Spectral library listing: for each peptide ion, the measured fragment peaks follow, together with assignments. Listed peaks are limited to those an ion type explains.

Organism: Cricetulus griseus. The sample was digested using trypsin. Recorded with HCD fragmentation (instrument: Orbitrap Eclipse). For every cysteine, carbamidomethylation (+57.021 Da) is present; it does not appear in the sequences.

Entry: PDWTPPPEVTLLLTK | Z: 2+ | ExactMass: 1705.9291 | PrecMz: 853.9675
M/Z	height	Annotation
159.091	132	imm. W
185.092	41	a2
213.086	226	b2
248.161	37	y2
288.135	34	WT internal
399.163	234	b3
472.217	72	a4
482.204	104	b4-H2O
500.212	278	b4
520.276	30	PPPEV internal
555.842	166	y10^2
579.251	42	b5-H2O
597.271	30	b5
604.367	388	y11^2
688.459	38	y6
845.451	29	parent-NH3^2
1013.622	81	y9
1110.676	216	y10
1189.721	54	y11-H2O
1207.726	999	y11
1308.776	87	y12
END
Confidence: 99%

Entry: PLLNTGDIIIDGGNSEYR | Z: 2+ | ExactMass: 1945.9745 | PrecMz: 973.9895
M/Z	height	Annotation
175.119	145	y1
183.149	551	a2
211.144	999	b2
228.134	129	LN internal
324.227	267	b3
338.180	191	y2
438.266	233	b4
694.345	171	b7-NH3
711.361	343	b7
782.340	831	y7
807.425	163	b8-NH3
860.420	128	y16-NH3^2
897.369	541	y8
937.528	125	b9
964.986	349	parent-H2O^2
1010.449	874	y9
1123.540	873	y10
1236.607	300	y11
1351.643	287	y12
1391.666	113	y13-NH3
1408.672	677	y13
1509.705	498	y14
1606.752	138	y15-NH3
1623.763	656	y15
1736.835	294	y16
END
Confidence: 99%